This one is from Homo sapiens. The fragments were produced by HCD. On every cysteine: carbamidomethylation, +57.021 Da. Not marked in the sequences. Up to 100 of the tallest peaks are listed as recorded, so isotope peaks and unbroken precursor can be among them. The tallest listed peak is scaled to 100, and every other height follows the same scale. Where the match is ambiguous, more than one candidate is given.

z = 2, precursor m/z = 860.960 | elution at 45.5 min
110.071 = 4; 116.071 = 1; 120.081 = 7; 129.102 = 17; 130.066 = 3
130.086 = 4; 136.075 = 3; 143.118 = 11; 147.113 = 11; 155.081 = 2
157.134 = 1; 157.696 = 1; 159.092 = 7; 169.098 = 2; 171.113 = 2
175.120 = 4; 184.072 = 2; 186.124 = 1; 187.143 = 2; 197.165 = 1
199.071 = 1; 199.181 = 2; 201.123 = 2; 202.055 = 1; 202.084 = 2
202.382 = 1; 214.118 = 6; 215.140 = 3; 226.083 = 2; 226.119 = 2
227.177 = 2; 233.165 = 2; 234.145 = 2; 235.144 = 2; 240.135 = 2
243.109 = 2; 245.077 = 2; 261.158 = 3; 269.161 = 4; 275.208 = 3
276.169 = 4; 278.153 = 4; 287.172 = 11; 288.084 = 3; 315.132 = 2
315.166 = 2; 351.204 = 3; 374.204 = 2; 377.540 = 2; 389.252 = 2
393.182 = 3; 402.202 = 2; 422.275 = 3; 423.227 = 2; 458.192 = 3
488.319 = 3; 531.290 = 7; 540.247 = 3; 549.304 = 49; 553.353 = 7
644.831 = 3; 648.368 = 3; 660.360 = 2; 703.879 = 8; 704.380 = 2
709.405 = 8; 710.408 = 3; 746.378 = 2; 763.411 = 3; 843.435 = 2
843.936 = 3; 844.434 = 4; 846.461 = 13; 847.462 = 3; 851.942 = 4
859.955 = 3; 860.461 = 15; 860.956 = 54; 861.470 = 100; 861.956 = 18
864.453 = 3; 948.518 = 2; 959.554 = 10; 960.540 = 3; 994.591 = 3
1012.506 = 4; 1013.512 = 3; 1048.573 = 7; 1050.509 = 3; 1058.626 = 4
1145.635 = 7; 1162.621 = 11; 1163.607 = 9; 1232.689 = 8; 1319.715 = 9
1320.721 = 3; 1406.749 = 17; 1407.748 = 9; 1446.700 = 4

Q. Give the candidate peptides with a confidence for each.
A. GSGISSSSVLHGMVFKK (very likely)

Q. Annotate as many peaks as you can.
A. 110.071 is imm(H); 120.081 is imm(F); 129.102 is y1-H2O+; 130.086 is y1-NH3+; 147.113 is y1+; 184.072 is b3-H2O+; 202.084 is b3+; 275.208 is y2+; 287.172 is a4+; 315.166 is b4+; 374.204 is a5+; 402.202 is b5+; 422.275 is y3+; 660.360 is y12++; 703.879 is y13++; 704.380 is y13++ isotope; 709.405 is y6+; 710.408 is y6+ isotope; 846.461 is y7+; 847.462 is y7+ isotope; 851.942 is precursor-H2O++; 860.956 is precursor++; 959.554 is y8+; 1012.506 is b11+; 1013.512 is b11+ isotope; 1058.626 is y9+; 1145.635 is y10+; 1232.689 is y11+; 1319.715 is y12+; 1320.721 is y12+ isotope; 1406.749 is y13+; 1407.748 is y13+ isotope; 1446.700 is b15+